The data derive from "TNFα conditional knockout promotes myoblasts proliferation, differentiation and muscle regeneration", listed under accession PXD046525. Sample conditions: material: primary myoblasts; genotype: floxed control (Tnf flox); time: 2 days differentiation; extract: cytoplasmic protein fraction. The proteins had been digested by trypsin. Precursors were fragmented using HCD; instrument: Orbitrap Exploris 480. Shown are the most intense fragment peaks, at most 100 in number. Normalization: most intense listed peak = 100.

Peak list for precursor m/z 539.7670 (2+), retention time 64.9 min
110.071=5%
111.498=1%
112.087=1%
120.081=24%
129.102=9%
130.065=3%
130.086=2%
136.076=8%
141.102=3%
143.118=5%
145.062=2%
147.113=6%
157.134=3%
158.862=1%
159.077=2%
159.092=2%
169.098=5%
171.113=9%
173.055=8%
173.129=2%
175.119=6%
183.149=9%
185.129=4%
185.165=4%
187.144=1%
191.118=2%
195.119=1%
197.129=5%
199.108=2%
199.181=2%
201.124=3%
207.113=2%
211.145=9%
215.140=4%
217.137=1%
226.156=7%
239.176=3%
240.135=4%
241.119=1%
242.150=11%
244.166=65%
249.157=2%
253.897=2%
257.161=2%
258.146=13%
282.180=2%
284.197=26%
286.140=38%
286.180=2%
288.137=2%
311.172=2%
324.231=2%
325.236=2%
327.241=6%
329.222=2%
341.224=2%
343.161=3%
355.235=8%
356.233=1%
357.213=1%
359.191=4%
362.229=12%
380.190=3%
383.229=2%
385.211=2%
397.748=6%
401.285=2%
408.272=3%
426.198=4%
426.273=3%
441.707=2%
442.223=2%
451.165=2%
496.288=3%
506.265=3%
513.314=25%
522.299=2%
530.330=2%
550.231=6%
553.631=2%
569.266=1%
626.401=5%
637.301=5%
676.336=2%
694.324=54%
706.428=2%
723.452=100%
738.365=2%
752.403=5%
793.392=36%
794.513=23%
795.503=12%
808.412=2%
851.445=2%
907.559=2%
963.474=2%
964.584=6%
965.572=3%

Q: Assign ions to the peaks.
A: 120.081 [immonium F]; 129.102 [y(1)-H2O]; 130.086 [y(1)-NH3]; 145.062 [a(2)]; 147.113 [y(1)]; 173.055 [b(2)]; 226.156 [y(2)-H2O]; 244.166 [y(2)]; 258.146 [a(3)]; 286.140 [b(3)]; 288.137 [internal VGM]; 357.213 [a(4)]; 359.191 [y(3)]; 385.211 [b(4)]; 442.223 [b(5)]; 451.165 [internal GMFD]; 506.265 [y(4)]; 637.301 [y(5)]; 694.324 [y(6)]; 793.392 [y(7)]

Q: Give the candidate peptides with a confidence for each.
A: DGLVGMFDPK (prob. 0.99)

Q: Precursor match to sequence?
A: The error is +2.7 ppm relative to the theoretical m/z of 539.7655.

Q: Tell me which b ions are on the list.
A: b2, b3, b4 and b5.

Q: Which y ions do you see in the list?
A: y1, y2, y3, y4, y5, y6 and y7.

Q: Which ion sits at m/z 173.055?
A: Identity of m/z 173.055: b(2) - the first 2 residues (DG), charge 1+.